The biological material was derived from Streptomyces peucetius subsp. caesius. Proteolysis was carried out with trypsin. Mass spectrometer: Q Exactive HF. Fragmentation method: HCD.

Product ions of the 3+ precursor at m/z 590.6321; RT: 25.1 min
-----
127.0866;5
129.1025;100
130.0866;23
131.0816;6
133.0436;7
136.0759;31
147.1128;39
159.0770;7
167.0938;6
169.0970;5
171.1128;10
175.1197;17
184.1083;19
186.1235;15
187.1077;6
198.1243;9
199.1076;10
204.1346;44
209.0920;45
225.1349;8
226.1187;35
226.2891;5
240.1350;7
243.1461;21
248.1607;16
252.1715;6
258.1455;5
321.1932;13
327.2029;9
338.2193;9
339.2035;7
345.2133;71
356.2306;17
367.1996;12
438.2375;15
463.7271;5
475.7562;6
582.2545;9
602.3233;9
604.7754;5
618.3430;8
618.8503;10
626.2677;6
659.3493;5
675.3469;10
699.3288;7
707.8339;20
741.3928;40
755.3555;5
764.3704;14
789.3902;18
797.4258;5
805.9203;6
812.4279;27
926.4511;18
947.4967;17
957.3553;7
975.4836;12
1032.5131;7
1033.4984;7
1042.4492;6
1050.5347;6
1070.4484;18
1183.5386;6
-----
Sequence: NKLGGTC[Carbamidomethyl]LHNGC[Carbamidomethyl]IPTK
Chance of being right: 99%
Modified residues: carbamidomethylation on C7 and carbamidomethylation on C12 | Molecular formula: C73H124N24O23S2 | Calculated mass: 1768.8713 Da | Mass error: +1.8 ppm | Share of listed intensity explained: 48% | Bonds covered: 8 of 15 | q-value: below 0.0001 | Protein match: Dihydrolipoyl dehydrogenase (lpdA, A0ABY6I409) | Taxon: Streptomyces peucetius | Neutral mass: 1768.874 Da
Labelled peaks:
129.1025: y1-H2O
345.2133: y3
147.1128: y1
226.1187: b2-NH3
130.0866: y1-NH3
243.1461: b2
707.8339: y13++
926.4511: y8
789.3902: y7
356.2306: b3
248.1607: y2
764.3704: y14++
675.3469: y6
327.2029: y3-H2O
198.1243: b4-H2O++
338.2193: b3-H2O
225.1349: b2-H2O
339.2035: b3-NH3
699.3288: y13-NH3++
133.0436: immonium C(cam)
755.3555: y14-H2O++
463.7271: y8++